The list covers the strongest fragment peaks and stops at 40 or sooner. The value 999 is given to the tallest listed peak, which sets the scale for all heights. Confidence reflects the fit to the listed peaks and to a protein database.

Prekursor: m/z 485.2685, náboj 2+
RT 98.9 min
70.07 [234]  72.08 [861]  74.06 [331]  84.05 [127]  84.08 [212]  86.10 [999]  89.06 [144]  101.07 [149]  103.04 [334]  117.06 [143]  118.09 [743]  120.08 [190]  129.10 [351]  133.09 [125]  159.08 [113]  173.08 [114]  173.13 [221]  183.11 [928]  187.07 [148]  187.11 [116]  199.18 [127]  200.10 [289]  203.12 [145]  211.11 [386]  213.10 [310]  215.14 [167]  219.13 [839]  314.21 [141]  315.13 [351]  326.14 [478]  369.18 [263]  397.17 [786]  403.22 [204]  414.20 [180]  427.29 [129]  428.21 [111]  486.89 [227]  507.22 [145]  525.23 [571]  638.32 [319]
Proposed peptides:
1. (-17.03)-QVDAQLLTV 99%
Mods: cyclisation to pyroglutamate on the N-terminus; Formula: C43H72N10O15; Intensity explained: 75%; From protein: E3 ubiquitin-protein ligase BRE1B (RNF40, O75150); Taxon: Homo sapiens; Precursor neutral mass: 968.522 Da
Matched peaks:
mz,ion
72.08,imm V
74.06,imm T
84.05,a1
86.10,imm L/I
101.07,imm Q
118.09,y1
159.08,DA-CO internal
183.11,a2
187.07,DA internal
200.10,AQ internal
211.11,b2
215.14,LT internal
219.13,y2
314.21,y3-H2O
315.13,DAQ internal
326.14,b3
369.18,a4
397.17,b4
414.20,VDAQ internal
427.29,y4-H2O
428.21,DAQL internal
507.22,b5-H2O
525.23,b5
638.32,b6

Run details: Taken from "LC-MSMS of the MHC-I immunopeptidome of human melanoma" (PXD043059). Material from Homo sapiens was analysed. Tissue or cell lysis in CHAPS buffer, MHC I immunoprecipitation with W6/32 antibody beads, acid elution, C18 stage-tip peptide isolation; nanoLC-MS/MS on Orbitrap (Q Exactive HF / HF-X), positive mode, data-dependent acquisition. The sample: extract: MHC class I immunoprecipitated peptides. A protease was not used on the sample before the peptides were measured.